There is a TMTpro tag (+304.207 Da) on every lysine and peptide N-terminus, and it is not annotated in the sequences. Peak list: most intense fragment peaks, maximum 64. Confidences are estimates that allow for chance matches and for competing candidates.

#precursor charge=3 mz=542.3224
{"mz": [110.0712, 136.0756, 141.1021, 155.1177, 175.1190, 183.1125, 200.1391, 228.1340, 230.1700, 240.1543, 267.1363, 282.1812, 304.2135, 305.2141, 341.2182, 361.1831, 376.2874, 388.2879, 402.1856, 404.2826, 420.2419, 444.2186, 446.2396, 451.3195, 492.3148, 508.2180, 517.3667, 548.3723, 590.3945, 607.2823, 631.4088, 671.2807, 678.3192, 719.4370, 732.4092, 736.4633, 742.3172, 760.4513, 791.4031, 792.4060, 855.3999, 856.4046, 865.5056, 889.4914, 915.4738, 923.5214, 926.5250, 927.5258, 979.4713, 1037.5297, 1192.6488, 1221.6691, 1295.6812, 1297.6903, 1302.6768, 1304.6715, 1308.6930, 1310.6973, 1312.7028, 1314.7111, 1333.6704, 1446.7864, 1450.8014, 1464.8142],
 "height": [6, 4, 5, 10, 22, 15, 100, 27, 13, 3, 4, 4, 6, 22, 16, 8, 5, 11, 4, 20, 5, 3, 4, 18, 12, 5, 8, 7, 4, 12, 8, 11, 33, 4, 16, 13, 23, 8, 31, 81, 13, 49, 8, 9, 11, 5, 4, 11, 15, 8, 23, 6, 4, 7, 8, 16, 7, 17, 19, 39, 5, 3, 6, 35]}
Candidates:
#1 VLNEEERK, 90%
PTMs: only the fixed ones
Formula: C58[13C]14H123N15[15N]4O22
Calculated monoisotopic mass: 1623.9441 Da
Explained intensity: 15%
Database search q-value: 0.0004
Species: Mus musculus
Measured neutral mass: 1623.945 Da
Order taken from the database: none
Peak assignments: 304.21: y2++, 305.21: intact tag, 376.29: a1, 404.28: b1, 451.32: y1, 517.37: b2, 590.39: y2-NH3, 631.41: b3, 719.44: y3-NH3, 736.46: y3, 760.45: b4, 865.51: y4, 889.49: b5, 1221.67: y7

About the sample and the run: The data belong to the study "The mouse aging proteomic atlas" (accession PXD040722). Source species: Mus musculus. Sample conditions: strain: C57BL/6J; genotype: wild type; mixed in run: ages 6, 15, 24 and 30 months. The enzyme used for digestion was trypsin. MS used: Orbitrap Fusion Lumos.